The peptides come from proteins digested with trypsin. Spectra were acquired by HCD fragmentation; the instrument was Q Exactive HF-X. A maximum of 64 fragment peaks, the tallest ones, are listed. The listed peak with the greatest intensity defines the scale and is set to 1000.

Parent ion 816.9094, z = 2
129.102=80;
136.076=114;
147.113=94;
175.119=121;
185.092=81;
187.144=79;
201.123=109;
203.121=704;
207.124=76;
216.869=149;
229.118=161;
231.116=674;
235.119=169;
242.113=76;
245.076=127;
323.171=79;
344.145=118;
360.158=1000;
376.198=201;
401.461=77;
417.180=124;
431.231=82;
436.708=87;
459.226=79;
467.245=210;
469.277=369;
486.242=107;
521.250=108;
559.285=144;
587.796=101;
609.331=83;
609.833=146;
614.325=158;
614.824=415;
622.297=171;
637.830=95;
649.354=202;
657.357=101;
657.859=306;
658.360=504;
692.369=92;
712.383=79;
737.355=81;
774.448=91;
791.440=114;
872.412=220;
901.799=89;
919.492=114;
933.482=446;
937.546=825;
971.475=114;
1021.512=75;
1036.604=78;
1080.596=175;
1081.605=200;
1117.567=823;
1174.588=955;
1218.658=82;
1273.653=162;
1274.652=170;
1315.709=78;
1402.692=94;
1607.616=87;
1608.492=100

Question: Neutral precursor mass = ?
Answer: Mass (neutral) 1631.804 Da, computed as (m/z − 1.00728) × 2.

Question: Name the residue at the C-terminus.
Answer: That is arginine (R).

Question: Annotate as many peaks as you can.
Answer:
175.119: y_1
521.250: y_5
622.297: y_6
933.482: y_9
467.245: y_9++
1117.567: y_11
559.285: y_11++
1174.588: y_12
587.796: y_12++
1273.653: y_13
1402.692: y_14
231.116: b_2
360.158: b_3
459.226: b_4
203.121: a_2
431.231: a_4
185.092: int(PS)
201.123: int(VE-CO)
229.118: int(VE)
242.113: int(GPS)
1274.652: y_13 isotope

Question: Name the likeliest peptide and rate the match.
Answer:
1. MVEVGPSPTLTGMASR | 99%